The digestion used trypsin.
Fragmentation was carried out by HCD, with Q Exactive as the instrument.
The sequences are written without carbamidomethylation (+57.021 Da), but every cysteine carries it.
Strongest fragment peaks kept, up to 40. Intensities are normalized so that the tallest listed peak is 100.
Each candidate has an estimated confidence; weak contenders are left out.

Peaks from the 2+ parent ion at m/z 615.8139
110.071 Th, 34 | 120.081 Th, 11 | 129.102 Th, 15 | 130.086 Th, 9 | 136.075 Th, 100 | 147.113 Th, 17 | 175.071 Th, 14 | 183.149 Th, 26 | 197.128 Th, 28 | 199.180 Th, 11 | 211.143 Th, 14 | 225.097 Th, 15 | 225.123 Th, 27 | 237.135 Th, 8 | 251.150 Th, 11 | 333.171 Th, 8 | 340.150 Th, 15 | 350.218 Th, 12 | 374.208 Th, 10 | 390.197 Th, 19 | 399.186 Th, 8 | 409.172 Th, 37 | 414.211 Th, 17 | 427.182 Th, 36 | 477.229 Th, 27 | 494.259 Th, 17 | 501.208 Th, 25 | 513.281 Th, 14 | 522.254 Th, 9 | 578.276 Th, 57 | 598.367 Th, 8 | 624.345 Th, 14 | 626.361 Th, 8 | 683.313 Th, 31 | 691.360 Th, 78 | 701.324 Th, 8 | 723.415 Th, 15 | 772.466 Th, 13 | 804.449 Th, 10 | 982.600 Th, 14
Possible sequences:
1. [-17.0265]-QLDSIITSGGEK | 99%
Modified residues: cyclisation to pyroglutamate on the N-terminus
Chemical formula: C52H87N13O21
Error: -0.6 ppm
Fragment annotation:
129.102  y_1-H2O
130.086  y_1-NH3
147.113  y_1
197.128  a_2
225.123  b_2
340.150  b_3
390.197  y_4
399.186  a_4
409.172  b_4-H2O
427.182  b_4
477.229  y_5
522.254  b_5-H2O
578.276  y_6
691.360  y_7
804.449  y_8